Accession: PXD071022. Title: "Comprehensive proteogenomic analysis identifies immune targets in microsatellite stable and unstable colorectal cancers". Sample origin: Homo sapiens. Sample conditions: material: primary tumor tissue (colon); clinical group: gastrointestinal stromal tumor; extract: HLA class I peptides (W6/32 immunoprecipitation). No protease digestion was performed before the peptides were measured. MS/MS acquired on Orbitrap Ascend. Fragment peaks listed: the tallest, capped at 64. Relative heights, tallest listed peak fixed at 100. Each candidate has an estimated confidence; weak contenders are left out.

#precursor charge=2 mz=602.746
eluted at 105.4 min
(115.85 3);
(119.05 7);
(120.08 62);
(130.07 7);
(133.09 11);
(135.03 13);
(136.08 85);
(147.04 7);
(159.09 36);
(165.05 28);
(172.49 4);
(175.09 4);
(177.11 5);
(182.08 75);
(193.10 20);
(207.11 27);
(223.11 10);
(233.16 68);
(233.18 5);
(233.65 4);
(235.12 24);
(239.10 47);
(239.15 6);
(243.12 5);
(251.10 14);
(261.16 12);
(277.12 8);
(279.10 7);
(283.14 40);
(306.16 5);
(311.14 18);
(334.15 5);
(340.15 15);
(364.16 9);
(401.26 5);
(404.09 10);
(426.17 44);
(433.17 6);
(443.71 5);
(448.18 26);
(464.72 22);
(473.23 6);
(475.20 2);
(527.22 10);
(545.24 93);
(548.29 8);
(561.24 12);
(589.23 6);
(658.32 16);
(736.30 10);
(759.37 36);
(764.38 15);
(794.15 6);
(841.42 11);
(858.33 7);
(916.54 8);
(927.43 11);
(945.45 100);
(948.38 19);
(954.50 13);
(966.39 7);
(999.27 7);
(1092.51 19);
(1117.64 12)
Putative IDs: {"FYDYFETGY": "near certain, 99%"}
Matched intensity: 35%
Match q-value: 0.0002
Protein match: SERTA domain-containing protein 4 (SERTAD4, Q9NUC0)
Location: 314-322
Protein's organism: Homo sapiens
Observed mass: 1203.477 Da
Order not fixed by the main ion series: F1-Y2
Annotation:
ion	m/z
y1	182.08
y2	239.10
y3	340.15
b2	311.14
b3	426.17
b4	589.23
b5	736.30
b7	966.39
b7-H2O	948.38
a2	283.14
a4	561.24
imm. F	120.08
imm. Y	136.08
Likely interfering peptide: IFWTLPHEY (2+), giving b2 261.16, y3 448.18, y4 545.24, b4 548.29, y5 658.32, y6 759.37, y7 945.45, y8 1092.51